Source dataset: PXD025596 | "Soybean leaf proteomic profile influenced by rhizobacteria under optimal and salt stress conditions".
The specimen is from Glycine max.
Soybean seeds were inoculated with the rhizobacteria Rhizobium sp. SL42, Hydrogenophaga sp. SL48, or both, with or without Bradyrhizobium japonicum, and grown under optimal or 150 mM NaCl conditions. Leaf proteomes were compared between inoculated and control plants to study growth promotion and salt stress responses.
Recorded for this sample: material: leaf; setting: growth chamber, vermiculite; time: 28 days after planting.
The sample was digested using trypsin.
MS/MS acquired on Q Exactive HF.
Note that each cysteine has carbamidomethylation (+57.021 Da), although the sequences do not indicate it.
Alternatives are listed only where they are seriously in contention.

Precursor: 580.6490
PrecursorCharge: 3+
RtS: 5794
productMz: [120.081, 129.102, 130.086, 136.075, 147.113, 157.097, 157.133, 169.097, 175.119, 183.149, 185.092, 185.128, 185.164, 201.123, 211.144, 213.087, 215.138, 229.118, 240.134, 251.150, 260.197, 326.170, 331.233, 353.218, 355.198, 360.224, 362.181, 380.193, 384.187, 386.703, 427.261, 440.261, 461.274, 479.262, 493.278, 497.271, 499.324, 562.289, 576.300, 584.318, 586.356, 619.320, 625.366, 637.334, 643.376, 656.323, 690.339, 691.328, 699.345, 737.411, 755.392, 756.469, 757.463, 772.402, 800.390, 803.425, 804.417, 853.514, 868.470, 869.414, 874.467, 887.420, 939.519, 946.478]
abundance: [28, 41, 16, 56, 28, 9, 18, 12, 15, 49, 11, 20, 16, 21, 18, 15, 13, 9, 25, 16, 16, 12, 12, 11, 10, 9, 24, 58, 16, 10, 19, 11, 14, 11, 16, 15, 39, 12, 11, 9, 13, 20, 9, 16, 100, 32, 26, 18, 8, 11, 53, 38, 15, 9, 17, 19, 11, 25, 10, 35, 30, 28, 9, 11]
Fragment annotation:
y1 +K: 147.113
y2 +L: 260.197
y3 +A: 331.233
y5 +PA: 499.324
y6 +S: 586.356
y7 +G: 643.376
y8 +L: 756.469
y9 +P: 853.514
y9^2+: 427.261
b3 +EIH: 380.193
b4 +L: 493.278
b6 +SG: 637.334
b7 +Y: 800.390
b8 +S: 887.420
y1-H2O: 129.102
y1-NH3: 130.086
y7-H2O: 625.366
b3-H2O: 362.181
b6-H2O: 619.320
b8-H2O: 869.414
a2: 215.138
a7: 772.402
internal SP-CO: 157.097
internal AL-CO: 157.133
internal PA: 169.097
internal PL-CO: 183.149
internal SP: 185.092
internal AL: 185.128
internal LS: 201.123
internal PL: 211.144
internal PAA: 240.134
internal IH: 251.150
internal PAAL: 353.218
internal SPLG: 355.198
imm. Y: 136.075
Top hit: EIHLSGYSPLGSPAALK (prob. 99%)
PTMs: none
Calculated mass: 1738.9254 Da
Intensity explained: 65%
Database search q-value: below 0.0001
Protein: NADP-dependent oxidoreductase domain-containing protein (LOC100792657, A0A0R0KKR3)
Position in protein: 200-216
Species: Glycine max
Precursor neutral mass: 1738.925 Da
Likely also present: KDSPLDVIAINDTGGVK (3+, m/z 581.32): y4 360.224, y5 461.274, y6 576.300, b6 656.323, y7 690.339, b7 755.392, y8 803.425, y9 874.467, b9 939.519